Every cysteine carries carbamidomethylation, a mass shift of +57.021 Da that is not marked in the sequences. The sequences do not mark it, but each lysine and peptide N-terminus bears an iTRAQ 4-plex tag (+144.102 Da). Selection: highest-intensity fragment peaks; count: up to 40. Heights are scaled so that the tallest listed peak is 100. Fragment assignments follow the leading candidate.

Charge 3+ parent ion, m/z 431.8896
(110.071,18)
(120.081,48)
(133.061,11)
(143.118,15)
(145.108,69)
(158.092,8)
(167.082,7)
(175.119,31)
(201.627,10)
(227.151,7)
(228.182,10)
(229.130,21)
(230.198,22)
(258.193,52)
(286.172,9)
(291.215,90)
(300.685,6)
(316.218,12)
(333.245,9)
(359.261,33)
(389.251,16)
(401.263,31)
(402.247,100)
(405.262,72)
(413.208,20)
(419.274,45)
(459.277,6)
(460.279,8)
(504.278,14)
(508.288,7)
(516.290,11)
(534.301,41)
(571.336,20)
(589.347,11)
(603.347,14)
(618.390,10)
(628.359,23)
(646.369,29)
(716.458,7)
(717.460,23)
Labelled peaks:
175.12,y1+
389.25,y3+
504.28,y4+
603.35,y5+
413.21,b2+
158.09,y1-NH3+
110.07,H immonium
120.08,F immonium
145.11,whole tag
Putative IDs:
* MHFMVDTLR: 85%
Mods: only the fixed ones | Formula: C54[13C]3H92N15[15N]O14S2 | Precursor error: -1.7 ppm | Bonds covered: 5 of 8 | Organism: Mus musculus | Measured neutral mass: 1292.647 Da

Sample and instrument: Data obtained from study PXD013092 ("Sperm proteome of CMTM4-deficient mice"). Sample from Mus musculus. Experimental condition: material: sperm; itraq mix: Cmtm4 knockout and wild type. Digestion: trypsin. Instrument: Q Exactive.